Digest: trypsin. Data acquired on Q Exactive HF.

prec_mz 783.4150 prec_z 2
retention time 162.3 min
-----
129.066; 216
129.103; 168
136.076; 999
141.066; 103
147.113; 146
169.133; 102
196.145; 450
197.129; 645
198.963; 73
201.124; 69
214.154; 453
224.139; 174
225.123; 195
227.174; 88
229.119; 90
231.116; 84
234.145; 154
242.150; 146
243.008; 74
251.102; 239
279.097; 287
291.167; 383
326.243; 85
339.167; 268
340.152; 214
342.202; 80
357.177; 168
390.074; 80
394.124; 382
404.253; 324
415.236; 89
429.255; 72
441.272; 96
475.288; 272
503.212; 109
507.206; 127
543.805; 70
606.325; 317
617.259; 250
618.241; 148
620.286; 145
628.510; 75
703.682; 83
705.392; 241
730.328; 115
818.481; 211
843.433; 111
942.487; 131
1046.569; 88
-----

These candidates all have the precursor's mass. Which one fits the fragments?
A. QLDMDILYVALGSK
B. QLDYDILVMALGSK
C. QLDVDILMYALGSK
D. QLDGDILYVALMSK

The peptide is QLDYDILVMALGSK (B). A count of matched b and y ions gives 7 for A, 10 for B, 7 for C and 4 for D.

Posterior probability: 99%
Annotated peaks:
ion	m/z
y1-H2O	129.103
immonium Y	136.076
y1	147.113
int(LD-CO)	201.124
a2	214.154
b2-H2O	224.139
b2-NH3	225.123
int(IL)	227.174
int(LD)	229.119
int(VM)	231.116
y2	234.145
b2	242.150
int(DY-CO)	251.102
int(DY)	279.097
y3	291.167
int(ILV)	326.243
b3-H2O	339.167
b3-NH3	340.152
int(DIL)	342.202
b3	357.177
int(DYD)	394.124
y4	404.253
int(LVMA)	415.236
int(DILV)	441.272
y5	475.288
b4-NH3	503.212
int(LDYD)	507.206
y6	606.325
b5-H2O	617.259
b5-NH3	618.241
y7	705.392
y8	818.481
b7-H2O	843.433
b8-H2O	942.487